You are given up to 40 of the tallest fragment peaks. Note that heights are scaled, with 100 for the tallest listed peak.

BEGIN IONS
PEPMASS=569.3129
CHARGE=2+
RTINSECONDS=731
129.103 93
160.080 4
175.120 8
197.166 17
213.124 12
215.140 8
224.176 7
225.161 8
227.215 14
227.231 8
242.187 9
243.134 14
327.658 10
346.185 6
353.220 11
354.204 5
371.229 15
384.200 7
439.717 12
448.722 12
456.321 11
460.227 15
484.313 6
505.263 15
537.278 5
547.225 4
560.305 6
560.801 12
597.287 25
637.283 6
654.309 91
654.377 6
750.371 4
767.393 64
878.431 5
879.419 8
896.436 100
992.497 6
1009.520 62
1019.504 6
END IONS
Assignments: 175.120 [y1], 215.140 [int(LE-CO)], 224.176 [b2-H2O], 225.161 [b2-NH3], 242.187 [b2], 243.134 [int(LE)], 327.658 [y6++], 346.185 [y3], 353.220 [b3-H2O], 354.204 [b3-NH3], 371.229 [b3], 384.200 [y7++], 439.717 [y8-H2O++], 448.722 [y8++], 456.321 [a4], 460.227 [y4], 484.313 [b4], 505.263 [y9++], 560.305 [prec-H2O++], 560.801 [prec-NH3++], 597.287 [y5], 637.283 [y6-NH3], 654.309 [y6], 750.371 [y7-NH3], 767.393 [y7], 878.431 [y8-H2O], 896.436 [y8], 992.497 [y9-NH3], 1009.520 [y9]
Peptide: KLEIGHNGNR
Confidence: firm, 99%
Could also be: none close
PTMs: none
Molecular formula: C47H80N18O15
Monoisotopic mass: 1136.6051 Da
Precursor error: +5.4 ppm
Source protein: Transmembrane 9 superfamily member (tm9sf3, Q7ZV33)
Location: 157-166
Species: Danio rerio
Observed mass: 1136.611 Da

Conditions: The sample comes from Danio rerio. Cleaved with trypsin. Fragmented using HCD.